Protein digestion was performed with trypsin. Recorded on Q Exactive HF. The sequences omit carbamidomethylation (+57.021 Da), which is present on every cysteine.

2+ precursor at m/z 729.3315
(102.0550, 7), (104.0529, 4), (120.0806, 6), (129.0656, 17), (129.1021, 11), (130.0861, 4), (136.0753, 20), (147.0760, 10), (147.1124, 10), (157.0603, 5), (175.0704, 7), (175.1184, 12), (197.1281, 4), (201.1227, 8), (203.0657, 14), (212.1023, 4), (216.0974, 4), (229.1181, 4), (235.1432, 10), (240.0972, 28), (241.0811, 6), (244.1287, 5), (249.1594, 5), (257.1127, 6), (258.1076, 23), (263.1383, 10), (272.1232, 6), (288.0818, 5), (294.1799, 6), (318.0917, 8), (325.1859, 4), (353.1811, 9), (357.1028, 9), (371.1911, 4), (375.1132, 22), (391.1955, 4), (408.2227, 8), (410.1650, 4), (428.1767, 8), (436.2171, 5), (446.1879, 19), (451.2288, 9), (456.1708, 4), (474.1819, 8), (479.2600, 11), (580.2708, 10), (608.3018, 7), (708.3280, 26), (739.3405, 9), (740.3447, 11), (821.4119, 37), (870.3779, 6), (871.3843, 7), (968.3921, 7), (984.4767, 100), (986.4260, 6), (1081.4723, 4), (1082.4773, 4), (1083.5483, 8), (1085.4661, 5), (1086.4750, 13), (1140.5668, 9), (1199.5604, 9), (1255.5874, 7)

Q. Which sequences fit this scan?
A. SDDGVYLQEFER
Certainty: very strong, 99%
Alternatives: none close

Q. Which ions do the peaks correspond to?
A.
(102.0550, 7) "immonium E", (104.0529, 4) "?", (120.0806, 6) "immonium F", (129.0656, 17) "?", (129.1021, 11) "?", (130.0861, 4) "?", (136.0753, 20) "immonium Y", (147.0760, 10) "?", (147.1124, 10) "?", (157.0603, 5) "?", (175.0704, 7) "a2", (175.1184, 12) "y1", (197.1281, 4) "?", (201.1227, 8) "?", (203.0657, 14) "b2", (212.1023, 4) "?", (216.0974, 4) "?", (229.1181, 4) "?", (235.1432, 10) "VY-CO internal", (240.0972, 28) "QE-H2O internal", (241.0811, 6) "?", (244.1287, 5) "?", (249.1594, 5) "?", (257.1127, 6) "?", (258.1076, 23) "QE internal", (263.1383, 10) "VY internal", (272.1232, 6) "DGV internal", (288.0818, 5) "DDG internal", (294.1799, 6) "?", (318.0917, 8) "b3", (325.1859, 4) "?", (353.1811, 9) "LQE-H2O internal", (357.1028, 9) "b4-H2O", (371.1911, 4) "LQE internal", (375.1132, 22) "b4", (391.1955, 4) "?", (408.2227, 8) "?", (410.1650, 4) "?", (428.1767, 8) "?", (436.2171, 5) "?", (446.1879, 19) "a5", (451.2288, 9) "y3", (456.1708, 4) "b5-H2O", (474.1819, 8) "b5", (479.2600, 11) "?", (580.2708, 10) "y4", (608.3018, 7) "?", (708.3280, 26) "y5", (739.3405, 9) "?", (740.3447, 11) "?", (821.4119, 37) "y6", (870.3779, 6) "?", (871.3843, 7) "?", (968.3921, 7) "?", (984.4767, 100) "y7", (986.4260, 6) "?", (1081.4723, 4) "?", (1082.4773, 4) "?", (1083.5483, 8) "y8", (1085.4661, 5) "?", (1086.4750, 13) "?", (1140.5668, 9) "y9", (1199.5604, 9) "?", (1255.5874, 7) "y10"

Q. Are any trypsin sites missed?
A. None.

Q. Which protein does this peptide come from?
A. Uncharacterized protein LOC116290842 (LOC116290842, A0A6P8HFQ7, Actinia tenebrosa), residues 246 to 257.

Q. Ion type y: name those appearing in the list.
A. y1, y3, y4, y5, y6, y7, y8, y9 and y10.

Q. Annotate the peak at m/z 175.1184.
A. For m/z 175.1184, the assignment is y1: the last residue (R), charge 1+.